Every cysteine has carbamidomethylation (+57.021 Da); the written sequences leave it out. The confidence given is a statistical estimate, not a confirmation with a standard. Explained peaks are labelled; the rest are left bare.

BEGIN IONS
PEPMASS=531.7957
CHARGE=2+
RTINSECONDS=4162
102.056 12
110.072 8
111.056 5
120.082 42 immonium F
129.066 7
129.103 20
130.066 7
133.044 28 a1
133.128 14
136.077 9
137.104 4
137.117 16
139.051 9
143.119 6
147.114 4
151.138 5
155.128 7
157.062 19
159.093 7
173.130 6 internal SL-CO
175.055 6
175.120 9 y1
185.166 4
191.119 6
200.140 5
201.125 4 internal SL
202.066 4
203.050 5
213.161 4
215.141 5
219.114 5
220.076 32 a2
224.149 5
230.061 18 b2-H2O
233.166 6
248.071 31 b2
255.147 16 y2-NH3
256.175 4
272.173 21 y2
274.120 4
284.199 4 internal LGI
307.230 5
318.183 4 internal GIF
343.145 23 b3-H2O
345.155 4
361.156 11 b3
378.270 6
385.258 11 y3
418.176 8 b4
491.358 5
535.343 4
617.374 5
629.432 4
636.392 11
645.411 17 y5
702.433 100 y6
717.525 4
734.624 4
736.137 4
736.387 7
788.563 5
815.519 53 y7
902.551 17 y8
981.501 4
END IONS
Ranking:
#1 CSLGIFLPR, 99%
Molecular formula: C48H79N13O12S
Calculated mass: 1061.5692 Da
Intensity explained: 61%
Bonds covered: 7 of 8
Observed mass: 1061.577 Da

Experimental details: Taxonomy: Homo sapiens. Sample conditions: extract: whole proteome; method: triplex SILAC (light/medium/heavy), basic reversed-phase fractionation, Q Exactive; silac mix: light DMSO, medium lenalidomide 1 uM, heavy lenalidomide 10 uM; fraction: 21. Proteins were digested with trypsin. Fragmentation type: HCD.